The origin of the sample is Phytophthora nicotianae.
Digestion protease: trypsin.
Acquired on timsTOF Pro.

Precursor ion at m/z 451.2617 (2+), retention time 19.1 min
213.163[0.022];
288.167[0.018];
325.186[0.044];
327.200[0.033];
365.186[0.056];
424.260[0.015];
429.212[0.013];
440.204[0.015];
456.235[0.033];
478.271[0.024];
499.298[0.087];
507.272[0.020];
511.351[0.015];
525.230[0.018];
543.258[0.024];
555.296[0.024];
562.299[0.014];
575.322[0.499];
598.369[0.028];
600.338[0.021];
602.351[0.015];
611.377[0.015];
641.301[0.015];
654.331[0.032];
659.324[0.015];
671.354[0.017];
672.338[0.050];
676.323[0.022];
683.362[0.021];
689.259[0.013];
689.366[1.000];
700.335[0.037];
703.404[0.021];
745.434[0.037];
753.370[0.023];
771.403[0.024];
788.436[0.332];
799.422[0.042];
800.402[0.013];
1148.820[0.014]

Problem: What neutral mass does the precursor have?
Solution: Taking the proton mass 1.00728 off the m/z and then multiplying by 2 gives 900.509 Da.

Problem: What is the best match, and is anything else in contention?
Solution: LVNPIMSK - 99%

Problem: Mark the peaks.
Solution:
213.163 b2
288.167 y5(2+)
325.186 internal NPI
327.200 b3
365.186 y3
424.260 b4
478.271 y4
575.322 y5
671.354 y6-H2O
672.338 y6-NH3
689.366 y6
771.403 y7-NH3
788.436 y7